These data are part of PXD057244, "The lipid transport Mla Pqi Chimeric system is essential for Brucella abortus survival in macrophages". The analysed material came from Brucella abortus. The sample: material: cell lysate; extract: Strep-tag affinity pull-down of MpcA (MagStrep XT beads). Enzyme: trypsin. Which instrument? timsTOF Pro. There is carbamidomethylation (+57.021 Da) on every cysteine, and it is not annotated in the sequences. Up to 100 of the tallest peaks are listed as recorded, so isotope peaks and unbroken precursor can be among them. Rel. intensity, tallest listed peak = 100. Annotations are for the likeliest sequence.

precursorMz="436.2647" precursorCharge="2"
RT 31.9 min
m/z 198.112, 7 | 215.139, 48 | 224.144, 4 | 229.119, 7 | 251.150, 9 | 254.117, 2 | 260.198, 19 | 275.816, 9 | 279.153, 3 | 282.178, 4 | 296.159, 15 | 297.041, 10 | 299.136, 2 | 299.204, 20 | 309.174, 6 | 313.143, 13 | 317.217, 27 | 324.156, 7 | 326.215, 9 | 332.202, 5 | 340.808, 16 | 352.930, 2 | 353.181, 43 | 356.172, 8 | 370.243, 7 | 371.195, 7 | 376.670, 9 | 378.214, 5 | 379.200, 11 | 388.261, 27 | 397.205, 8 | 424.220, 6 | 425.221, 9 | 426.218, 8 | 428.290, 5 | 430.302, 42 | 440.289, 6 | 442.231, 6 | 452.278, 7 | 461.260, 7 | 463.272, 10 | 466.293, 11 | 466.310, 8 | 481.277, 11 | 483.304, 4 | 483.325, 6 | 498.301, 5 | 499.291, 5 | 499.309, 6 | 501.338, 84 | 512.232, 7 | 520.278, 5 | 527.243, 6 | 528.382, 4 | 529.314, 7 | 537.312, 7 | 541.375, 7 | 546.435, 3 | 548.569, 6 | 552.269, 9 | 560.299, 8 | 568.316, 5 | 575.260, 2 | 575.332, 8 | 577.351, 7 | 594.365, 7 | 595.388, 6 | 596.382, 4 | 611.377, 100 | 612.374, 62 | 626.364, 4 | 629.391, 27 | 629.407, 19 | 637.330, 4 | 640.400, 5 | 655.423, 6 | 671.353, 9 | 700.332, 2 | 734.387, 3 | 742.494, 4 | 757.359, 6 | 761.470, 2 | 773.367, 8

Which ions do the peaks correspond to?
215.139 → a2
260.198 → y2
317.217 → y3
353.181 → b3-H2O
370.243 → internal ALGK
371.195 → b3
424.220 → b4-H2O
430.302 → y4
442.231 → b4
501.338 → y5
537.312 → b5-H2O
629.391 → y6
742.494 → y7

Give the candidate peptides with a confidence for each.
ELQALGKL - 0.99

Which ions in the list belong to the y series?
y2, y3, y4, y5, y6 and y7.

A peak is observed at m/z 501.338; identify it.
The peak at m/z 501.338 belongs to y5, i.e. the last 5 residues (ALGKL), charge 1+.

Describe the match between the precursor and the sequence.
Calculated m/z 436.2660 implies an error of -3.0 ppm.

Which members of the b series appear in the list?
b3 and b4.